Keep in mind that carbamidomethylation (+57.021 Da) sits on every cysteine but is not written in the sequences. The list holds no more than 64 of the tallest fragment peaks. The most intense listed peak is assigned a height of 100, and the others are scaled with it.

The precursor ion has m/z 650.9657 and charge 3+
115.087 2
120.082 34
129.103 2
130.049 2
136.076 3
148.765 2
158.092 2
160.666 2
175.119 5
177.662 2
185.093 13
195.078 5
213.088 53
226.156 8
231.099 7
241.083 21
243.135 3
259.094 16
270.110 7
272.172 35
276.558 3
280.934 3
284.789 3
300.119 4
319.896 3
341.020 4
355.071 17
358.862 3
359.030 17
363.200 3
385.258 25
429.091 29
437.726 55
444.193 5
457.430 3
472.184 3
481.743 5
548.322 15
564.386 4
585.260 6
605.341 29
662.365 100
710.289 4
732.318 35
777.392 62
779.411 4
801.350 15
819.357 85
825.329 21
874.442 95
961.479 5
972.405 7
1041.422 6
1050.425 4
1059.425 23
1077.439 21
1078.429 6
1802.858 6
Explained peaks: imm F (120.082), imm Y (136.076), y1-17 (158.092), y1 (175.119), internal-SP (185.093), internal-PD (213.088), internal-PK (226.156), a2 (231.099), b2-18 (241.083), b2 (259.094), internal-PDG (270.110), y2 (272.172), internal-SPD (300.119), y3 (385.258), y8^2 (437.726), y4 (548.322), y5 (605.341), y6 (662.365), internal-PKDEDF (732.318), y7 (777.392), b7-18 (825.329), y8 (874.442), y9 (961.479), b8-18 (972.405), b9-18 (1059.425), b9 (1077.439)
Best hit: EEPKDEDFSPDGGYIPR
ID confidence: 0.99
Chemical formula: C85H123N21O32
Share of listed intensity explained: 73%
Organism: Homo sapiens
Stretches of unproven order: P3-F8

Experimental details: Sample: Homo sapiens. The method of fragmentation was HCD.